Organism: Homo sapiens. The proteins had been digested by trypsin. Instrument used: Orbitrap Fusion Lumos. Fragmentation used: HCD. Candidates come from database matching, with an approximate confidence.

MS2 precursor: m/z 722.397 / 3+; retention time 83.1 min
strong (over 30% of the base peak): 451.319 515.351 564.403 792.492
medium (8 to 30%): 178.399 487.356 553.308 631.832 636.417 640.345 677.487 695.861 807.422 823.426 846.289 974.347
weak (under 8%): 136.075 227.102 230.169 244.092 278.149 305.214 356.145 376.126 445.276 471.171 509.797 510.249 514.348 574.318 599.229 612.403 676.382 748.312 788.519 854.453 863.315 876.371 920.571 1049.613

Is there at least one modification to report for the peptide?
Yes; a TMTpro tag on the N-terminus, phosphorylation on T5 and a TMTpro tag on K13.

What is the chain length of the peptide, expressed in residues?
A total of 13 residues.

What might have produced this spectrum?
[TMTpro]-PLPPT[Phospho]PEEDQILK[TMTpro]
How sure: very high

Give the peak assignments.
227.102 internal PE
244.092 internal DQ
305.214 tag ion
356.145 internal PEE
376.126 internal PPT[Phospho]
451.319 y1
471.171 internal PEED
487.356 a2
515.351 b2
564.403 y2
599.229 internal PEEDQ
612.403 b3
677.487 y3
788.519 y4-NH3
792.492 b5-H3PO4
920.571 y5
1049.613 y6

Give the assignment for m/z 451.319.
The signal at m/z 451.319 is annotated y1: the last residue (K), charge 1+.